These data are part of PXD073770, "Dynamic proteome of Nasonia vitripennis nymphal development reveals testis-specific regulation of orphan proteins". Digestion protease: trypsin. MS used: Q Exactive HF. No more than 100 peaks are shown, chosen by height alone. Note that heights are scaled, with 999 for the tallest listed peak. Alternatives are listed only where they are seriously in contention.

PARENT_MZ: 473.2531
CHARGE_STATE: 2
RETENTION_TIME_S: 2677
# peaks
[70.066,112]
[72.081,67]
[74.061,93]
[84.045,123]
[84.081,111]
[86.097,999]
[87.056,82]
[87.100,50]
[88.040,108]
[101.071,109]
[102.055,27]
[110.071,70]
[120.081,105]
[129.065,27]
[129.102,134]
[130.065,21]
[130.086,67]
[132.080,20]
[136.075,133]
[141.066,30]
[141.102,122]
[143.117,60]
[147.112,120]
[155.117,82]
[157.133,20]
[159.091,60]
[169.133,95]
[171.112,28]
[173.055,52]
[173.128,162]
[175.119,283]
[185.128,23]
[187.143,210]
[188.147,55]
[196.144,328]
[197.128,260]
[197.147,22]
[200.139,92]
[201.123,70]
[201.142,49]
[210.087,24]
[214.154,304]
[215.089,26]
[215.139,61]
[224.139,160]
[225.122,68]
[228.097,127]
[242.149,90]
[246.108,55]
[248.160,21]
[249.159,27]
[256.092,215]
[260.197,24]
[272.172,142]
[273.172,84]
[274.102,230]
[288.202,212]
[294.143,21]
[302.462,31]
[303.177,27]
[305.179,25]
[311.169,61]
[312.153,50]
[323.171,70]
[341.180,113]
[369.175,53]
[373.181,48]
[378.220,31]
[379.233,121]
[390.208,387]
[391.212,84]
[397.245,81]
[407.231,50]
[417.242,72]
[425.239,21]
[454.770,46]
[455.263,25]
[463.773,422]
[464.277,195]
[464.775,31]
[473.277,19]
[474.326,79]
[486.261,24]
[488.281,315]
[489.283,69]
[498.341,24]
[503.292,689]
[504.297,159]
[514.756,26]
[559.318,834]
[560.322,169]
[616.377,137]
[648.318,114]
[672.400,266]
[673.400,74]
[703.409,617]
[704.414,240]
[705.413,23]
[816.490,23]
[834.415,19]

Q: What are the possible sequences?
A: DGTLAAELR
How sure: 0.99
Other contenders: -

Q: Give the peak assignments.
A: Imm-T 74.061, Imm-E-H2O 84.045, Imm-L/I 86.097, Imm-L/I 13C 87.100, a1 88.040, Imm-E 102.055, b2 173.055, y1 175.119, a3 246.108, b3-H2O 256.092, b3 274.102, y2 288.202, b4-H2O 369.175, y7-H2O++ 378.220, y3 417.242, y4 488.281, y4 13C 489.283, y5 559.318, y5 13C 560.322, y6 672.400, y6 13C 673.400

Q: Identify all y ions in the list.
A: y1, y2, y3, y4, y5 and y6.